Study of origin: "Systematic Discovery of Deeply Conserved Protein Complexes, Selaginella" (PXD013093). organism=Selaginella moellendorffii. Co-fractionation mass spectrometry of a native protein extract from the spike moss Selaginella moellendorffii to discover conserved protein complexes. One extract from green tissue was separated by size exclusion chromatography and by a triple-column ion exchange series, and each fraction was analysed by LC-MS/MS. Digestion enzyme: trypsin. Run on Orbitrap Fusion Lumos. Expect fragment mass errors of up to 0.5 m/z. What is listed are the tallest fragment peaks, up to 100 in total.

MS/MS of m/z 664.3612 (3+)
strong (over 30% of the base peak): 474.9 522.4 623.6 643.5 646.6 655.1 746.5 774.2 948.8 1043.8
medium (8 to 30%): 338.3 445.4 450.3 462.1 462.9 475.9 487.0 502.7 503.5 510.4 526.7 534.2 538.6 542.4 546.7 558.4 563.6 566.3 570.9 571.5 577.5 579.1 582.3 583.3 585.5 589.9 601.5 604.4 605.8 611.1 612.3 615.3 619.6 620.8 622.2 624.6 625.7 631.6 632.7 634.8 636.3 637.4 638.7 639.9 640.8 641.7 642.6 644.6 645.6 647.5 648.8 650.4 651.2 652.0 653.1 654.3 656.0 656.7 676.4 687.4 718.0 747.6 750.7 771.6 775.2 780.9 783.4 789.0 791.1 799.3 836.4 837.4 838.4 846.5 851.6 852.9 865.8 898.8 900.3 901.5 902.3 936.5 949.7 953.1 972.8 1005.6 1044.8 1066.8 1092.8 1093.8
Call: HALQPQAPEAPPLPVPSNK
Certainty: 0.99
Mods: none | Molecular formula: C90H143N25O26 | Calculated mass: 1990.0636 Da | Mass error: -0.9 ppm | Residues whose order the peaks leave open: H1-Q4, P5-A7, P8-E9, L13-V15, P16-K19
Assignments: 445.4: y4, 450.3: b4, 474.9: y9++, 487.0: b9++, 510.4: y10++, 522.4: b10++, 619.6: b12++, 623.6: y12++, 746.5: b7, 747.6: b7 13C, 771.6: y15++, 774.2: b15++, 851.6: y8, 948.8: y9, 949.7: y9 13C, 1043.8: b10, 1044.8: b10 13C